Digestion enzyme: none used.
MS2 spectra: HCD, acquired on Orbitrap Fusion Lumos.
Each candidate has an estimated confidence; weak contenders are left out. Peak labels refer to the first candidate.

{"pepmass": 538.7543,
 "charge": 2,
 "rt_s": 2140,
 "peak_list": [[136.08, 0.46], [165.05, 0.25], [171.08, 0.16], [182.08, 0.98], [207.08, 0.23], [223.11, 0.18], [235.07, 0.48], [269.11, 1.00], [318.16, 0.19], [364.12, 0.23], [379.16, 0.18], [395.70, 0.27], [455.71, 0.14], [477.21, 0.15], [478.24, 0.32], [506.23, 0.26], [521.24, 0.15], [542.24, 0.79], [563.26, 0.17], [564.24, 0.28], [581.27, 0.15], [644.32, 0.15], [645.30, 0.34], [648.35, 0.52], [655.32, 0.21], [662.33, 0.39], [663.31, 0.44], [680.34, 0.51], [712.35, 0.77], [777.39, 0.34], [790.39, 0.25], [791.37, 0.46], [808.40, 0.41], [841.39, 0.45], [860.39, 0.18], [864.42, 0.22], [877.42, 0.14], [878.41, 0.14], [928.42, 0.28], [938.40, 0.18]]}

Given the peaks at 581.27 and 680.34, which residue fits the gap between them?
The spacing comes out at 99.07. That corresponds to valine (V), residue mass 99.07.

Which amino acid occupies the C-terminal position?
Residue: tyrosine (Y).

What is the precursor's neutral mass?
By the relation M = (m/z − 1.00728) × 2, M is 1075.494 Da.

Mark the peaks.
  182.08 y1
  269.11 y2
  581.27 b5
  680.34 b6
  808.40 b7
  379.16 y3-H2O
  477.21 b4-NH3
  563.26 b5-H2O
  564.24 b5-NH3
  662.33 b6-H2O
  663.31 b6-NH3
  790.39 b7-H2O
  791.37 b7-NH3
  395.70 b7-H2O^2
  877.42 b8-H2O
  878.41 b8-NH3
  136.08 immonium Y

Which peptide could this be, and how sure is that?
QLDHSVQSY, firm